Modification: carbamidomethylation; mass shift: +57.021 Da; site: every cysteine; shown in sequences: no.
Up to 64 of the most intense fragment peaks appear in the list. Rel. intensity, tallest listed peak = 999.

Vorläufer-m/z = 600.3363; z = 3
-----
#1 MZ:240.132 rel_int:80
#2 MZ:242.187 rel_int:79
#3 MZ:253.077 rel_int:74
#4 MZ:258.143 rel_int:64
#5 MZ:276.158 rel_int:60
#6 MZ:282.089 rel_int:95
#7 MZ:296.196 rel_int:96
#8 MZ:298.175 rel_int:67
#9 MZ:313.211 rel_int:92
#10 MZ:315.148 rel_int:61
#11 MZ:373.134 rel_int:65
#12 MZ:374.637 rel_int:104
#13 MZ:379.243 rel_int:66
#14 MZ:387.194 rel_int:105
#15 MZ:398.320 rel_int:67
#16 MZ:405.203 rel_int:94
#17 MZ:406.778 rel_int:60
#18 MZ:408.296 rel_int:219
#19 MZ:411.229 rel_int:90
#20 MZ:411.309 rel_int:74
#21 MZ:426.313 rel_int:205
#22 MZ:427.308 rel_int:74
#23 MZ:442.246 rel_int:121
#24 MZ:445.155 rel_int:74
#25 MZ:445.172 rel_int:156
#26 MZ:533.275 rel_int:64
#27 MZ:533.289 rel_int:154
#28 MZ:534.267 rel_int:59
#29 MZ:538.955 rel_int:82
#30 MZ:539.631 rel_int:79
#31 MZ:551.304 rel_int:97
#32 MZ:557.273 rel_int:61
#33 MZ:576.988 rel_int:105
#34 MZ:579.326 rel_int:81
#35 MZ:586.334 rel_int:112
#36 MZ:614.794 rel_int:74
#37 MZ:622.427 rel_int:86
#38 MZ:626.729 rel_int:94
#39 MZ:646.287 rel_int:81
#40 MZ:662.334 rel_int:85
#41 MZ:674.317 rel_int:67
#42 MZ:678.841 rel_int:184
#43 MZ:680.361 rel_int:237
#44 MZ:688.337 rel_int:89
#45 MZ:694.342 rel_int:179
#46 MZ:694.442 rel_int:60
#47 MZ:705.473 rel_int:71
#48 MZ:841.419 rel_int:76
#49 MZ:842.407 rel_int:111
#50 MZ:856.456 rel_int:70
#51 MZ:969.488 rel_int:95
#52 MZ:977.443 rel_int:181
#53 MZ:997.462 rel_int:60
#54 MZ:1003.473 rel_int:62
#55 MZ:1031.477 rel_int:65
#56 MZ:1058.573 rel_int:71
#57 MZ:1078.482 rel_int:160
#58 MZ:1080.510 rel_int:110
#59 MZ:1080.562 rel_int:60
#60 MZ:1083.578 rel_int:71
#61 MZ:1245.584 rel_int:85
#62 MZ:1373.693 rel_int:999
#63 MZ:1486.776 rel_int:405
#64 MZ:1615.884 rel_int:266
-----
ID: ALKLPVVTCHFKEEK (99%)
Mods: only the fixed ones
Elemental formula: C82H135N21O22S
Explained intensity: 45%
Bond coverage: 9 of 14
Protein match: UPF0246 protein CCNA_03496 (CCNA_03496, B8H5B6)
Protein's organism: Caulobacter vibrioides
Precursor neutral mass: 1797.987 Da
What each peak is:
mz,ion
242.19,int(LK)
258.14,y2-H2O+
276.16,y2+
296.20,b3-NH3+
387.19,y3-H2O+
405.20,y3+
408.30,b4-H2O+
426.31,b4+
533.29,y4+
557.27,int(PVVTC)
622.43,b6+
678.84,y11-NH3++
680.36,y5+
977.44,y7+
1078.48,y8+
1373.69,y11+
1486.78,y12+

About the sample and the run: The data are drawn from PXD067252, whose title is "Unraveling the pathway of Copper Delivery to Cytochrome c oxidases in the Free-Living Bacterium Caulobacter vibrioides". Taxonomy: Caulobacter vibrioides NA1000. Sample conditions: strain: NA1000; material: whole cells. Proteins were subjected to digestion with trypsin. The mass spectrometer was timsTOF Pro.